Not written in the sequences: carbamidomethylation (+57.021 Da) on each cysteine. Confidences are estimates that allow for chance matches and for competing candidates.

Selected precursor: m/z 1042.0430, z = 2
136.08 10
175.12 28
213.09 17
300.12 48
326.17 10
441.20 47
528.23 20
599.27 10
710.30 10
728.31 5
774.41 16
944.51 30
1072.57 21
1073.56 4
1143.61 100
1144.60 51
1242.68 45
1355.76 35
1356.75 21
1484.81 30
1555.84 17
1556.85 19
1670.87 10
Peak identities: y(1) +R (175.12), y(7) (774.41), y(9) +GI (944.51), y(10) +Q (1072.57), y(11) +A (1143.61), y(12) +V (1242.68), y(13) +L (1355.76), y(14) +Q(+0.98) (1484.81), y(15) +A (1555.84), y(16) +D (1670.87), b(3) +SPD (300.12), b(5) +LD (528.23), b(6) +A (599.27), b(7) +Q(+0.98) (728.31), b(7)-H2O (710.30), int(PD) (213.09), int(PDL) (326.17), int(PDLD) (441.20), y(15) isotope (1556.85)
Possible identities:
1. SPDLDAQ(+0.98)LVAQGIAEQLASR (confident, 99%)
Molecular formula: C88H147N25O33; Calculated mass: 2082.0593 Da; Mass error: +5.8 ppm; Cleavages seen: 11 of 19; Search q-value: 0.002; Observed mass: 2082.071 Da

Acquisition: Proteolytic enzyme: trypsin. Instrument | Q Exactive HF.